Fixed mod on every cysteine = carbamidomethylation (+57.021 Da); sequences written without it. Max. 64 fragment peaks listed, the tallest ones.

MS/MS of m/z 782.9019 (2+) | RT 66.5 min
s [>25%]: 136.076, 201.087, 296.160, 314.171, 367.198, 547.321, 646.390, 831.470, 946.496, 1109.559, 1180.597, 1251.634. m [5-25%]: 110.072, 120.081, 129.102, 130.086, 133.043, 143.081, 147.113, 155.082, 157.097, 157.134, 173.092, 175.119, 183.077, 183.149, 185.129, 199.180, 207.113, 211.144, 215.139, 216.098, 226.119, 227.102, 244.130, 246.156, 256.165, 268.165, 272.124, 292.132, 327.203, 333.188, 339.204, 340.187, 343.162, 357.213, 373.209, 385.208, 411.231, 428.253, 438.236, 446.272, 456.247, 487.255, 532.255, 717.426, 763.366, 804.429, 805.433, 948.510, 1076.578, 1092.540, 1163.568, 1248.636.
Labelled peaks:
175.119  y1
246.156  y2
333.188  y3
446.272  y4
547.321  y5
646.390  y6
717.426  y7
831.470  y8
946.496  y9
1109.559  y10
1180.597  y11
1251.634  y12
201.087  b2
314.171  b3
385.208  b4
456.247  b5
1092.540  y10-NH3
1163.568  y11-NH3
183.077  b2-H2O
296.160  b3-H2O
367.198  b4-H2O
438.236  b5-H2O
173.092  a2
357.213  a4
428.253  a5
143.081  int(AA)
157.134  int(AL-CO)
185.129  int(AL)
215.139  int(TL)
256.165  int(ALA)
327.203  int(ALAA)
373.209  int(TLSA)
136.076  imm(Y)
Peptide call: EALAAYDNAVTLSAR (prob. 0.99)
PTMs: none
Precursor mass error: -0.0 ppm
Matched intensity: 77%
Bonds covered: 13 of 14
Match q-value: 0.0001
Source protein: Importin beta (GL50803_0015106, A8B9C0)
Taxon: Giardia intestinalis

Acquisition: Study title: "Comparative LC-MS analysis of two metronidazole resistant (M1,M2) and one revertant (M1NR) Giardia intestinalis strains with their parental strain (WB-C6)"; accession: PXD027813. Source organism: Giardia lamblia ATCC 50803. Sample details: material: trophozoite cells; medium: TYI-S-33; strain: WB-C6; genotype: parental, metronidazole sensitive. Digestion enzyme: trypsin. Instrument used: Q Exactive Plus. Fragmentation used: HCD.